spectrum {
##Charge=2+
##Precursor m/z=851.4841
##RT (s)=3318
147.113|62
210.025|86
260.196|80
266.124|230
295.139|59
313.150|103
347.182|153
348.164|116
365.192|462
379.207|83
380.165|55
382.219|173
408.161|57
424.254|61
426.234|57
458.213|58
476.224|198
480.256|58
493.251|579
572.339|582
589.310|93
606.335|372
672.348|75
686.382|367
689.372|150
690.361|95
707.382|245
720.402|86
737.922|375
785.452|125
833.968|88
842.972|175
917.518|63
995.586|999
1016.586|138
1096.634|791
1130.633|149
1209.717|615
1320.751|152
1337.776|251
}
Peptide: LNHQITPLVNPSQIK 0.99
Elemental formula: C76H128N22O22 | Calculated monoisotopic mass: 1700.9574 Da | Matched intensity: 93% | Bond coverage: 10 of 14 | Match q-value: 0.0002 | Source protein: Large ribosomal subunit protein uL29 (rpmC, D8E053) | Measured neutral mass: 1700.954 Da | Order taken from the database: L1-N2, P7-L8, P11-Q13
Ions assigned: 147.113 is y1, 260.196 is y2, 266.124 is internal HQ, 295.139 is internal PSQ-H2O, 313.150 is internal PSQ, 347.182 is b3-H2O, 348.164 is b3-NH3, 365.192 is b3, 379.207 is internal HQI, 380.165 is internal NHQ, 424.254 is internal PLVN, 426.234 is internal PSQI, 476.224 is b4-NH3, 480.256 is internal HQIT, 493.251 is b4, 572.339 is y5, 589.310 is b5-NH3, 606.335 is b5, 686.382 is y6, 689.372 is b6-H2O, 690.361 is b6-NH3, 707.382 is b6, 737.922 is y13++, 785.452 is y7, 842.972 is p-NH3++, 917.518 is b8, 995.586 is y9, 1016.586 is b9, 1096.634 is y10, 1130.633 is b10, 1209.717 is y11, 1320.751 is y12-NH3, 1337.776 is y12

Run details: Source species: Segatella baroniae B14. Experimental condition: strain: B14; material: cells; medium: M2-B. Protease: trypsin. Fragmentation by HCD; spectra measured on Q Exactive HF.